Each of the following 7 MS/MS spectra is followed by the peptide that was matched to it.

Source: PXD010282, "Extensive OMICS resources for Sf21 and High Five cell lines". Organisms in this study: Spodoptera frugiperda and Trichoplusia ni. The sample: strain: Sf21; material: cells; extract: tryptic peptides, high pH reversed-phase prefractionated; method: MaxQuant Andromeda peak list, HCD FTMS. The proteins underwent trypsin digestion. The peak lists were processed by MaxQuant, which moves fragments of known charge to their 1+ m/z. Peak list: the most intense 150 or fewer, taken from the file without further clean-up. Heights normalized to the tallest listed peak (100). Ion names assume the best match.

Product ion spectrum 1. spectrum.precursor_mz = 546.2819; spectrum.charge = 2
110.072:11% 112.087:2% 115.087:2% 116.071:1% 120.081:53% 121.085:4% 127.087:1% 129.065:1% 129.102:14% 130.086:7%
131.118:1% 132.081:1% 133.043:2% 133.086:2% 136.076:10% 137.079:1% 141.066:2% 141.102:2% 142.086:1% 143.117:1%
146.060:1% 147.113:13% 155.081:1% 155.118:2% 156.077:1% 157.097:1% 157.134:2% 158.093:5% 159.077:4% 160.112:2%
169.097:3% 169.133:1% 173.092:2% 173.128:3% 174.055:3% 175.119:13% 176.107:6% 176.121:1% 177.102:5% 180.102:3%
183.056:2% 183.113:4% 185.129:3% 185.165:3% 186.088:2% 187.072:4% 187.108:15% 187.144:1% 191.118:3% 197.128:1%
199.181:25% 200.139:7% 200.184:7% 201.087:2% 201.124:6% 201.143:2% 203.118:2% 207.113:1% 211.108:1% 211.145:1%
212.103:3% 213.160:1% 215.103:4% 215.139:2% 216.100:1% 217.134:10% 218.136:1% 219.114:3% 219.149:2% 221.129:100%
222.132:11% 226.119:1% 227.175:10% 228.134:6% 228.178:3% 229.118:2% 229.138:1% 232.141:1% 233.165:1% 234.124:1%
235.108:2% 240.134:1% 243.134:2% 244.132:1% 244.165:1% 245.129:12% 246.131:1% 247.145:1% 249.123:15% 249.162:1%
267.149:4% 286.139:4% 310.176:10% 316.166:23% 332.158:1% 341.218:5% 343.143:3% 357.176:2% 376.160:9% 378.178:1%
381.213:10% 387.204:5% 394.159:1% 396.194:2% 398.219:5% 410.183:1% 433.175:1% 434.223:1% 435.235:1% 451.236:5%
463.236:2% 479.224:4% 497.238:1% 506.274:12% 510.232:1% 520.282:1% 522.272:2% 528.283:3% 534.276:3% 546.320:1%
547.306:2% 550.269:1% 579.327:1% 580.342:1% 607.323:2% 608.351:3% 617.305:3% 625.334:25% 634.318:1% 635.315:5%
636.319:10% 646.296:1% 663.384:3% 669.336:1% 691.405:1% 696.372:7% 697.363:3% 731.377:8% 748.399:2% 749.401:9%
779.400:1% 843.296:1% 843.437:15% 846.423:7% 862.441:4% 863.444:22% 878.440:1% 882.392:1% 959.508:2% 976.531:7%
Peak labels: 120.081: immonium F | 121.085: immonium F isotope | 129.102: y1-H2O | 130.086: y1-NH3 | 136.076: immonium Y | 137.079: immonium Y isotope | 147.113: y1 | 221.129: a2 | 222.132: a2 isotope | 249.123: b2 | 310.176: y2 | 316.166: int(FAP) | 378.178: b3-H2O | 381.213: y3 | 387.204: int(APFA) | 396.194: b3 | 463.236: int(FFAP) | 528.283: y4 | 625.334: y5 | 696.372: y6 | 843.437: y7
Peptide: TFFAPFAYK
Assignment confidence: very high, 99%
Lower-ranked matches: none close
Intensity explained: 44%
Bonds covered: 7 of 8
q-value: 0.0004
Measured neutral mass: 1090.549 Da

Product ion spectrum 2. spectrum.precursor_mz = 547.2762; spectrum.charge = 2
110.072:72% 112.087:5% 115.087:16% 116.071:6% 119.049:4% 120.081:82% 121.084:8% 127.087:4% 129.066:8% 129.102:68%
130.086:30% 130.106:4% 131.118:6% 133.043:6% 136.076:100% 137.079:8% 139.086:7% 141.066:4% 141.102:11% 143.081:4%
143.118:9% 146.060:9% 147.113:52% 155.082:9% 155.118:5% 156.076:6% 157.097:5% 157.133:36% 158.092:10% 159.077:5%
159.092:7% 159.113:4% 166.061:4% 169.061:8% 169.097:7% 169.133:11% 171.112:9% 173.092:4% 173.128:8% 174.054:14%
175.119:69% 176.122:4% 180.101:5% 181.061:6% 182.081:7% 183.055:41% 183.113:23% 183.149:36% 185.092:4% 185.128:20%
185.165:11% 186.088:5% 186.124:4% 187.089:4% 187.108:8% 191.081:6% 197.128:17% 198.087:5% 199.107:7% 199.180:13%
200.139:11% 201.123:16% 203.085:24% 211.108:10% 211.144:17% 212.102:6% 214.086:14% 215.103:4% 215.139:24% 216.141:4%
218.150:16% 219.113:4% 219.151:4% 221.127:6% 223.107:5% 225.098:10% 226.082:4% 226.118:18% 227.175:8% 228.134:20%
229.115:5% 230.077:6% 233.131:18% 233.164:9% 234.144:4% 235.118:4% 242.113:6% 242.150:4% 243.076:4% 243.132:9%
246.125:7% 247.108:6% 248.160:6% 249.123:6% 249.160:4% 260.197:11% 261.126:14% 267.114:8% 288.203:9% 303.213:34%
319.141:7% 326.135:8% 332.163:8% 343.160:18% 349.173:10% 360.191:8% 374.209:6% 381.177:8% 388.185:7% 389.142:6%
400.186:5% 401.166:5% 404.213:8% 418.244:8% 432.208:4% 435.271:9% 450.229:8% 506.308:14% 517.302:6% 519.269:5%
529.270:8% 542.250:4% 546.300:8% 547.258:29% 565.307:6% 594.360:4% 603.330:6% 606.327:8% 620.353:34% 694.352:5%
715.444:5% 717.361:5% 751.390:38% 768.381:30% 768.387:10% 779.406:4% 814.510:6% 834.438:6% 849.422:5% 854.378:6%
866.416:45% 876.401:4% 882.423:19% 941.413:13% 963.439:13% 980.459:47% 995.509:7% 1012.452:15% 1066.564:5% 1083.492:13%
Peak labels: 112.087: immonium R-NH3 | 120.081: immonium F | 121.084: immonium F isotope | 158.092: y1-NH3 | 175.119: y1 | 176.122: y1 isotope | 200.139: a2 | 211.108: b2-NH3 | 228.134: b2 | 288.203: y2 | 326.135: b3-NH3 | 343.160: b3 | 418.244: y3-NH3 | 435.271: y3 | 506.308: y4 | 603.330: y5-NH3 | 620.353: y5 | 751.390: y6 | 866.416: y7 | 963.439: y8-NH3 | 980.459: y8
Peptide: INDMNAFLR
Assignment confidence: very high, 99%
Lower-ranked matches: none close
Intensity explained: 24%
Bonds covered: 8 of 8
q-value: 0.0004
Measured neutral mass: 1092.538 Da

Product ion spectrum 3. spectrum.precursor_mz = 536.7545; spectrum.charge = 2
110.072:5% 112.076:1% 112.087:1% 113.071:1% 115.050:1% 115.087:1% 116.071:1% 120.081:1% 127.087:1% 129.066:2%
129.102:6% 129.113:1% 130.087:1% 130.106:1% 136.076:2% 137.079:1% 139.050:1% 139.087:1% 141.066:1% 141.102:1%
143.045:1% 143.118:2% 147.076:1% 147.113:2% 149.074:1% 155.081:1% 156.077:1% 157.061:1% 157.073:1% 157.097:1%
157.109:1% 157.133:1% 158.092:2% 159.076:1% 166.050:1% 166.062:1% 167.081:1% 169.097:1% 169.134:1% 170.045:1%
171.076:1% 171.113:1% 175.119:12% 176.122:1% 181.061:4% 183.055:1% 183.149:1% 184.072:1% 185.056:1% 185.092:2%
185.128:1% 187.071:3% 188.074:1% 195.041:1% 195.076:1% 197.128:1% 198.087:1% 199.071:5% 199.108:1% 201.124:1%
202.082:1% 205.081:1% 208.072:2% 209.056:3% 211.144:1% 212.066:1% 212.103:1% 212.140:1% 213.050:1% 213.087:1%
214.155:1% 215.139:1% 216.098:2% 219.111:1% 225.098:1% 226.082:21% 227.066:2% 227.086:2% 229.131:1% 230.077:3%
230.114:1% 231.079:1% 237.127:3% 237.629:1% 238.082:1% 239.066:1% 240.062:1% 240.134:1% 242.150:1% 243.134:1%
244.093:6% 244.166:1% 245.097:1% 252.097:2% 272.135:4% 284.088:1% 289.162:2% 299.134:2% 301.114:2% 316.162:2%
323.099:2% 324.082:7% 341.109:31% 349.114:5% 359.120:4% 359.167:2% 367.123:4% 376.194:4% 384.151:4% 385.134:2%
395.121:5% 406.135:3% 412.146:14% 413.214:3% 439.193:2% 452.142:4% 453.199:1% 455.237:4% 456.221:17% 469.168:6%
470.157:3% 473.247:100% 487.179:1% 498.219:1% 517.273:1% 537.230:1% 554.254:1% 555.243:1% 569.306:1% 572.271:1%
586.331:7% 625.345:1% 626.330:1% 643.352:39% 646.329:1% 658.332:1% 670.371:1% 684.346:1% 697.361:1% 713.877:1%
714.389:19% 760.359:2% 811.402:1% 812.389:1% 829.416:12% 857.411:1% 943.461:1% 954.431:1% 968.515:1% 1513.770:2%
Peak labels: 112.087: immonium R-NH3 | 129.066: int(AG) | 129.113: immonium R | 143.118: int(GI-CO) | 157.097: int(PS-CO) | 157.109: y1-H2O | 158.092: y1-NH3 | 159.076: int(DA-CO) | 167.081: int(PS-H2O) | 171.113: int(GI) | 175.119: y1 | 176.122: y1 isotope | 183.149: int(IP-CO) | 184.072: int(SN-H2O) | 185.092: int(PS) | 187.071: int(DA) | 188.074: int(DA) isotope | 202.082: int(SN) | 211.144: int(IP) | 216.098: a2 | 226.082: b2-H2O | 227.066: b2-NH3 | 227.086: b2-H2O isotope | 230.077: int(ND) | 231.079: int(ND) isotope | 242.150: int(AGI) | 244.093: b2 | 245.097: b2 isotope | 272.135: y2-NH3 | 289.162: y2 | 299.134: int(PSN) | 301.114: int(NDA) | 341.109: b3-H2O | 359.120: b3 | 359.167: y3-NH3 | 376.194: y3 | 412.146: b4-H2O | 455.237: y4-H2O | 456.221: y4-NH3 | 469.168: b5-H2O | 470.157: b5-NH3 | 473.247: y4 | 487.179: b5 | 569.306: y5-NH3 | 586.331: y5 | 625.345: y6-H2O | 626.330: y6-NH3 | 643.352: y6 | 697.361: y7-NH3 | 714.389: y7 | 811.402: y8-H2O | 812.389: y8-NH3 | 829.416: y8 | 943.461: y9
Peptide: ENDAGIPSNR
Assignment confidence: very high, 99%
Lower-ranked matches: none close
Intensity explained: 74%
Bonds covered: 9 of 9
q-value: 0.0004
Source protein: palmitoyl-protein hydrolase (LOC118264579, A0A9R0EGN1)
Measured neutral mass: 1071.494 Da

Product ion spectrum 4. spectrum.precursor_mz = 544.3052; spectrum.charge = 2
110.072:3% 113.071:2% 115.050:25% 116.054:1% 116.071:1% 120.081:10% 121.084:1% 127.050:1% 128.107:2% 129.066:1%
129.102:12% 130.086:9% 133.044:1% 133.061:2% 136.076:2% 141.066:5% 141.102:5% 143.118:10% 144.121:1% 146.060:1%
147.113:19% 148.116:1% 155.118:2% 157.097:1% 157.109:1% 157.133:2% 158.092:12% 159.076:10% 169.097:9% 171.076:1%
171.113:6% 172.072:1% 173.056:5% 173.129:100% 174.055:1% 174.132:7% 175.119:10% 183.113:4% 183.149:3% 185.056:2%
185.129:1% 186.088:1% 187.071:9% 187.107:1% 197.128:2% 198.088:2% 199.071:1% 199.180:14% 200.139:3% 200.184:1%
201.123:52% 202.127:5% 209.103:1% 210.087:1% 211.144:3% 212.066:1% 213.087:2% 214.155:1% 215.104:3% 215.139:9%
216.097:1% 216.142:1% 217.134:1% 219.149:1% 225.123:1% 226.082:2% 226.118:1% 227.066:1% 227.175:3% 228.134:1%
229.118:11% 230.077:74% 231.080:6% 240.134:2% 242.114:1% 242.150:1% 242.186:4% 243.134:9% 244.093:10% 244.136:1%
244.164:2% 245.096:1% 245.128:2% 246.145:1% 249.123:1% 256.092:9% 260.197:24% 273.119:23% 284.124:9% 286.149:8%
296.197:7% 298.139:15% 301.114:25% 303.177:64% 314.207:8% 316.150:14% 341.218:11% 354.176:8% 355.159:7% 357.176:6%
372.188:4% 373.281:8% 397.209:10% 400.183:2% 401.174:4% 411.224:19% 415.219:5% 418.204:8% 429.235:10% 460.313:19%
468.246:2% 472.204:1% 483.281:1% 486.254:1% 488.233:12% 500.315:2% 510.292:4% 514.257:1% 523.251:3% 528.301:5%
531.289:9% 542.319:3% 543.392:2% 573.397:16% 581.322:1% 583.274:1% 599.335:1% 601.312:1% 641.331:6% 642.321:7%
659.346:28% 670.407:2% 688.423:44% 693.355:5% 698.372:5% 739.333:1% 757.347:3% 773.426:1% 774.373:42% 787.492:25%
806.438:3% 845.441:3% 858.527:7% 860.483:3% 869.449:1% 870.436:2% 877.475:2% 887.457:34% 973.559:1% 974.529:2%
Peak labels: 115.050: b2 | 116.054: b2 isotope | 129.102: y1-H2O | 130.086: y1-NH3 | 147.113: y1 | 148.116: y1 isotope | 212.066: b3-H2O | 230.077: b3 | 231.080: b3 isotope | 242.186: y2-H2O | 244.093: int(GDA) | 245.096: int(GDA) isotope | 260.197: y2 | 273.119: a4 | 296.197: int(ISL-H2O) | 298.139: int(DIS-H2O) | 301.114: b4 | 314.207: int(ISL) | 316.150: int(DIS) | 372.188: a5 | 373.281: y3 | 400.183: b5 | 415.219: int(VDIS) | 429.235: int(DISL) | 460.313: y4 | 573.397: y5 | 670.407: y6-H2O | 688.423: y6 | 787.492: y7 | 858.527: y8 | 973.559: y9
Peptide: GGDAVDISLLK
Assignment confidence: very high, 99%
Lower-ranked matches: none close
Intensity explained: 37%
Bonds covered: 9 of 10
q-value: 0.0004
Source protein: Cullin-4A (LOC118273587, A0A9R0DXA0)
Measured neutral mass: 1086.596 Da

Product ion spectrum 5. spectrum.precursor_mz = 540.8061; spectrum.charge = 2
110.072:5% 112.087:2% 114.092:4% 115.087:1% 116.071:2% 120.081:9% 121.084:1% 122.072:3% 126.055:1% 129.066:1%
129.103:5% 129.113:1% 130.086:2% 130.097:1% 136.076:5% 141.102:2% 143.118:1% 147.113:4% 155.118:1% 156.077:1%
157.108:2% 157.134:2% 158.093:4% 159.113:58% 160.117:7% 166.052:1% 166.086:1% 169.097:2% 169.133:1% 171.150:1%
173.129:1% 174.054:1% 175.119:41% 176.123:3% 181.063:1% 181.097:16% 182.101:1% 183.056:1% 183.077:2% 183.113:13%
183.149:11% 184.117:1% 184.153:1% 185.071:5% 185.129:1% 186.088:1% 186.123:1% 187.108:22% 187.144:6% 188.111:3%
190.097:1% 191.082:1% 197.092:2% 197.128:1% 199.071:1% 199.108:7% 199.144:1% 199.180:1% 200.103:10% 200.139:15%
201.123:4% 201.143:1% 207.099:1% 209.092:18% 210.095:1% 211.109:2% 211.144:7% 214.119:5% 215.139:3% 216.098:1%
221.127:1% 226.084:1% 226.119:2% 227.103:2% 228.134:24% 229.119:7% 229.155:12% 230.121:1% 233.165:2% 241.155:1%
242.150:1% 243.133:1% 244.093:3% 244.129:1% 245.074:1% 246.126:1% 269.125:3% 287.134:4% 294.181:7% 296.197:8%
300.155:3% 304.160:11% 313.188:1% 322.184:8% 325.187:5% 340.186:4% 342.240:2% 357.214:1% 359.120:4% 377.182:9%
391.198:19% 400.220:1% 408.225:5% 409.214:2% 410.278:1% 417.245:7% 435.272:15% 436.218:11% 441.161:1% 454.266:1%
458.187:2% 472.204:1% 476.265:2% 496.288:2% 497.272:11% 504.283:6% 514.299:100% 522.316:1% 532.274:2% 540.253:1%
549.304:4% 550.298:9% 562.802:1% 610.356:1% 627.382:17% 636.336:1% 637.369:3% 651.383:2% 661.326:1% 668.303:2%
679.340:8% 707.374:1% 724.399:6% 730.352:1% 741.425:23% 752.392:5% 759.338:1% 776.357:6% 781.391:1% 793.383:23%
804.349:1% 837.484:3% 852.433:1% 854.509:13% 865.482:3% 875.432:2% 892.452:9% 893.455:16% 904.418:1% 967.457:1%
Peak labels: 112.087: immonium R-NH3 | 129.113: immonium R | 157.108: y1-H2O | 158.093: y1-NH3 | 175.119: y1 | 176.123: y1 isotope | 199.108: a2 | 209.092: b2-H2O | 210.095: b2-H2O isotope | 227.103: b2 | 287.134: y2-NH3 | 304.160: y2 | 325.187: int(PLN) | 340.186: b3 | 400.220: y3-NH3 | 417.245: y3 | 436.218: b4-H2O | 496.288: y4-H2O | 497.272: y4-NH3 | 514.299: y4 | 549.304: b5-H2O | 610.356: y5-NH3 | 627.382: y5 | 724.399: y6-NH3 | 741.425: y6 | 837.484: y7-NH3 | 854.509: y7
Peptide: EPLNIPIER
Assignment confidence: very high, 99%
Lower-ranked matches: none close
Intensity explained: 37%
Bonds covered: 7 of 8
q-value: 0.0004
Measured neutral mass: 1079.598 Da

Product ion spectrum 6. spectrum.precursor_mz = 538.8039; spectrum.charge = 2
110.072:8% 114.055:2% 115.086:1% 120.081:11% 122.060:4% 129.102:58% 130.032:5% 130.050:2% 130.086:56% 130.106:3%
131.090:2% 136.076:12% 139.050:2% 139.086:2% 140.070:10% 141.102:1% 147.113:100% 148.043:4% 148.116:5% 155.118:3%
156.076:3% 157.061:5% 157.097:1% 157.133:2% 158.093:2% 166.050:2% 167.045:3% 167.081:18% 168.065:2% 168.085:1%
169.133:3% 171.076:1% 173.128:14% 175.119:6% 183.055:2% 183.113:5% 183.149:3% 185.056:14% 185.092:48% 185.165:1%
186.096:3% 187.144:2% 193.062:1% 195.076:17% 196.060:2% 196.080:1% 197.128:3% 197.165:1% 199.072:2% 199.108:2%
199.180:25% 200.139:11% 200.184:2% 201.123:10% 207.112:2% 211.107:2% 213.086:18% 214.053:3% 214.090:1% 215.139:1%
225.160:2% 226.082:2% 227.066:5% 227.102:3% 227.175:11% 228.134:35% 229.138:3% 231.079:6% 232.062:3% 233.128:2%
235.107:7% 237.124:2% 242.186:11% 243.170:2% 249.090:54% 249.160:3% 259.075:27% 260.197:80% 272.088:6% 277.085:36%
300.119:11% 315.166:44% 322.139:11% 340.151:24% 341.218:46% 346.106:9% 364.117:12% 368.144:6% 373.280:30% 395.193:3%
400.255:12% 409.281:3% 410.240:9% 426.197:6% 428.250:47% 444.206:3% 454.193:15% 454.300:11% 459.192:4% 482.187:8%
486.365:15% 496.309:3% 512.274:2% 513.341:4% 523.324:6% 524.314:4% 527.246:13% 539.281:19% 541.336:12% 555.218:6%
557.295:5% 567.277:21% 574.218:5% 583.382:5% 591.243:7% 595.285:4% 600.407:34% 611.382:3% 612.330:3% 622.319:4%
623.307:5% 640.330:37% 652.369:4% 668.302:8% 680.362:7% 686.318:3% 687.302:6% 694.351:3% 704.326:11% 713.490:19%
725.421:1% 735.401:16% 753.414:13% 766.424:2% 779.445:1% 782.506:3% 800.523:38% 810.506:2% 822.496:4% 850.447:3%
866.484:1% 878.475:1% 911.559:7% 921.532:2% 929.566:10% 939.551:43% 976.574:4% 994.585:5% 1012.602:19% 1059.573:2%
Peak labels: 129.102: y1-H2O | 130.086: y1-NH3 | 131.090: y1-NH3 isotope | 147.113: y1 | 148.116: y1 isotope | 213.086: b2-CH4SO | 214.090: b2-CH4SO isotope | 242.186: y2-H2O | 243.170: y2-NH3 | 249.090: a2 | 259.075: b2-H2O | 260.197: y2 | 277.085: b2 | 300.119: b3-CH4SO | 315.166: int(SIN) | 341.218: int(INL) | 346.106: b3-H2O | 364.117: b3 | 373.280: y3 | 428.250: int(SINL) | 444.206: int(ESIN) | 454.300: int(INLI) | 459.192: b4-H2O | 486.365: y4 | 527.246: b5-CH4SO | 574.218: b5-NH3 | 583.382: y5-NH3 | 591.243: b5 | 600.407: y5 | 640.330: b6-CH4SO | 686.318: b6-H2O | 687.302: b6-NH3 | 704.326: b6 | 713.490: y6 | 753.414: b7-CH4SO | 782.506: y7-H2O | 800.523: y7 | 911.559: y8-H2O | 929.566: y8
Peptide: M[Oxidation]ESINLIIK
Assignment confidence: very high, 99%
Lower-ranked matches: none close
Intensity explained: 55%
Bonds covered: 8 of 8
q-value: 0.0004
Measured neutral mass: 1075.593 Da

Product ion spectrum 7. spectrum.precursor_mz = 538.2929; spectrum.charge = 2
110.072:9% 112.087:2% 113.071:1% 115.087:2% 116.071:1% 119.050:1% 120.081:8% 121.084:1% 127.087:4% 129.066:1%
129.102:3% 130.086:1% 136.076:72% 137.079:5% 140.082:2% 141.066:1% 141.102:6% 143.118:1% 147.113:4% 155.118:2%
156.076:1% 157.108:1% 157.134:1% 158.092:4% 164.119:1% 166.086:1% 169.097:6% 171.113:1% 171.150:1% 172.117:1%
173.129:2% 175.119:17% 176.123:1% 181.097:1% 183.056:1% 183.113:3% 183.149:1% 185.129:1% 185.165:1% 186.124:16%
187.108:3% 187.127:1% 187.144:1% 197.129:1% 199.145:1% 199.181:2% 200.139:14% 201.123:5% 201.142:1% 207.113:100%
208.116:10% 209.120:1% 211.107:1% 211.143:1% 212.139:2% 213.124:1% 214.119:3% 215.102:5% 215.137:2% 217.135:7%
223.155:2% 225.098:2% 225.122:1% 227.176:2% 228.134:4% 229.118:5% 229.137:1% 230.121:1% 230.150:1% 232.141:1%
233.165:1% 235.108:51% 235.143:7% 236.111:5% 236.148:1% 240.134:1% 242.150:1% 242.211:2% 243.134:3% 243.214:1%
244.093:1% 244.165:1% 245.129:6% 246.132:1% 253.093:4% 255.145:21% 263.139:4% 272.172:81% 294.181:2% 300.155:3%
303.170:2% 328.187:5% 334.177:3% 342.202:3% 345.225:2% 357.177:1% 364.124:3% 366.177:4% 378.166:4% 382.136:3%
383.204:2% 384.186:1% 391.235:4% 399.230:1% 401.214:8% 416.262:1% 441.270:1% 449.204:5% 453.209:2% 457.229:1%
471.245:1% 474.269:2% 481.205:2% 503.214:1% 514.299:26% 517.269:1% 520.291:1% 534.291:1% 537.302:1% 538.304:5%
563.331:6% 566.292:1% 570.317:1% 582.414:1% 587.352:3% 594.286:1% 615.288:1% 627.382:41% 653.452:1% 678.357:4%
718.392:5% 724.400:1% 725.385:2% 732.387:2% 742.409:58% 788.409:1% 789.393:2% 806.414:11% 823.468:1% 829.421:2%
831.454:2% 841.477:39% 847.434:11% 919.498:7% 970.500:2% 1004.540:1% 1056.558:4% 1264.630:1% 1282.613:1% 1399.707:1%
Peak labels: 112.087: immonium R-NH3 | 136.076: immonium Y | 137.079: immonium Y isotope | 157.108: y1-H2O | 158.092: y1-NH3 | 175.119: y1 | 176.123: y1 isotope | 187.108: int(VD-CO) | 199.181: int(IL-CO) | 201.123: int(DI-CO) | 207.113: a2 | 208.116: a2 isotope | 209.120: a2 2nd isotope | 215.102: int(VD) | 215.137: int(LE-CO) | 225.122: int(LE-H2O) | 227.176: int(IL) | 229.118: int(DI) | 230.121: int(DI) isotope | 235.108: b2 | 235.143: int(YV-CO) | 236.111: b2 isotope | 236.148: int(YV-CO) isotope | 243.134: int(LE) | 255.145: y2-NH3 | 263.139: int(YV) | 272.172: y2 | 328.187: int(VDI) | 334.177: b3 | 342.202: int(DIL) | 378.166: int(YVD) | 383.204: y3-H2O | 384.186: y3-NH3 | 401.214: y3 | 441.270: int(VDIL) | 449.204: b4 | 471.245: int(DILE) | 514.299: y4 | 627.382: y5 | 724.400: y6-H2O | 725.385: y6-NH3 | 742.409: y6 | 823.468: y7-H2O | 841.477: y7 | 1004.540: y8
Peptide: AYVDILEPR
Assignment confidence: very high, 99%
Lower-ranked matches: none close
Intensity explained: 71%
Bonds covered: 8 of 8
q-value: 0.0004
Measured neutral mass: 1074.571 Da